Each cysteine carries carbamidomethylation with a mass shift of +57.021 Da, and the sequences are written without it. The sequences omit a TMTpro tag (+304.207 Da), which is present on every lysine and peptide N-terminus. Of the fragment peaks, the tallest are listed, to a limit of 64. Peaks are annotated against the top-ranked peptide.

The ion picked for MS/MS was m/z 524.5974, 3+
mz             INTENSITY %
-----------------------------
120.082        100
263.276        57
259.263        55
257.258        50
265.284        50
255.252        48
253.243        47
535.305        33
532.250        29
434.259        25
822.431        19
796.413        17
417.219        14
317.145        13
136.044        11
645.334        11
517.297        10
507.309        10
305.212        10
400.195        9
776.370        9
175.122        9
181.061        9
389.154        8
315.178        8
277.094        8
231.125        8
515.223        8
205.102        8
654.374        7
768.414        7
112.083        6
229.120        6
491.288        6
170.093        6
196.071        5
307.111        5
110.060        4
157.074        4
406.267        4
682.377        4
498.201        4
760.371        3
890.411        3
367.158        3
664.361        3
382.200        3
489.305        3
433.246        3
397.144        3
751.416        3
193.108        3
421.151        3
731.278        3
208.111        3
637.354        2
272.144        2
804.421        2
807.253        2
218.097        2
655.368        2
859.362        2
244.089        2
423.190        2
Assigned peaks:
y1+ +R: 175.122
y3+ +QN: 417.219
y4+ +D: 532.250
y5+ +I: 645.334
y6+ +M: 776.370
y7+ +N: 890.411
b1+ +E: 434.259
b2+ +T: 535.305
b3+ +F: 682.377
b4+ +N: 796.413
y3-NH3+: 400.195
y4-NH3+: 515.223
b2-H2O+: 517.297
b3-H2O+: 664.361
a1+: 406.267
a2+: 507.309
a3+: 654.374
Imm-F: 120.082
What it could be:
1. ETFNMIDQNR (confidence 99%)
Monoisotopic mass: 1570.7734 Da
Bonds covered: 8 of 9
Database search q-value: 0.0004
Taxon: Cricetulus griseus
Residues whose order the peaks leave open: Q8-N9

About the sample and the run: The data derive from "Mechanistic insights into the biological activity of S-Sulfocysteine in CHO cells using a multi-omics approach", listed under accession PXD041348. Origin (species): Cricetulus griseus. Sample conditions: run type: fraction series; strain: CHO-K1 GS; material: cells; extract: tryptic peptides, high pH reversed-phase fraction; fraction: fraction 2. Proteins were subjected to digestion with trypsin. Note that the instrument was timsTOF Pro.